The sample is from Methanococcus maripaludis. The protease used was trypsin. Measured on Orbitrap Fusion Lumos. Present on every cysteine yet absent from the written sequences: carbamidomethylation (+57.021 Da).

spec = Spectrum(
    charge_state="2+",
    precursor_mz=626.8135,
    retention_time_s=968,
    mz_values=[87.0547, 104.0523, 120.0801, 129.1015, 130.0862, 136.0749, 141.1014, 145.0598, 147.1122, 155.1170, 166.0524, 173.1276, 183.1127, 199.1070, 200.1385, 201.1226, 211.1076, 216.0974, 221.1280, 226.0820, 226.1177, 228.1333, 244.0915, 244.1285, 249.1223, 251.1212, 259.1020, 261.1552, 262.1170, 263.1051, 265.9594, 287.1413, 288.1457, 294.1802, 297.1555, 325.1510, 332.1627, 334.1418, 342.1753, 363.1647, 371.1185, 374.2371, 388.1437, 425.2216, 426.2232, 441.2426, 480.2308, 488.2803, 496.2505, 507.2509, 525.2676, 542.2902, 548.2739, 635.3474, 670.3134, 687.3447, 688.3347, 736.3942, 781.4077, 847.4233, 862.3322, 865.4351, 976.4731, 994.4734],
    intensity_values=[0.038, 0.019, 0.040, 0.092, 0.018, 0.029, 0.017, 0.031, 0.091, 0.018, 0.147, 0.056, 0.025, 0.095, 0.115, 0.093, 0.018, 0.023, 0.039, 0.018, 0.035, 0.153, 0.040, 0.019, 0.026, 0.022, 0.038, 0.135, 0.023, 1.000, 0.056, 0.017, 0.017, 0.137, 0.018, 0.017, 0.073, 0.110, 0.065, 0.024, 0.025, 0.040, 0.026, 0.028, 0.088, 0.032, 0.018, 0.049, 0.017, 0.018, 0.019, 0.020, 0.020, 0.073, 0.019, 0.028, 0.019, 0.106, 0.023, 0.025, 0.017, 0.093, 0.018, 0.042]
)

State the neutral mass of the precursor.
Applying (m/z − 1.00728) × 2 yields 1251.612 Da.

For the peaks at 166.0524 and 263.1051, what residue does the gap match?
The match is proline (P): gap 97.0527, residue mass 97.0528.

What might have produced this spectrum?
  NLNVTYLTAPM[Oxidation]: 98%

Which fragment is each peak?
87.0547 a1, 104.0523 Imm-M, 136.0749 Imm-Y, 166.0524 y1, 173.1276 int(VT-CO), 183.1127 int(VT-H2O), 199.1070 y2-CH4SO, 200.1385 a2, 201.1226 int(VT), 211.1076 b2-NH3, 228.1333 b2, 263.1051 y2, 325.1510 b3-NH3, 334.1418 y3, 342.1753 b3, 441.2426 b4, 525.2676 b5-NH3, 542.2902 b5, 548.2739 y5, 687.3447 b6-H2O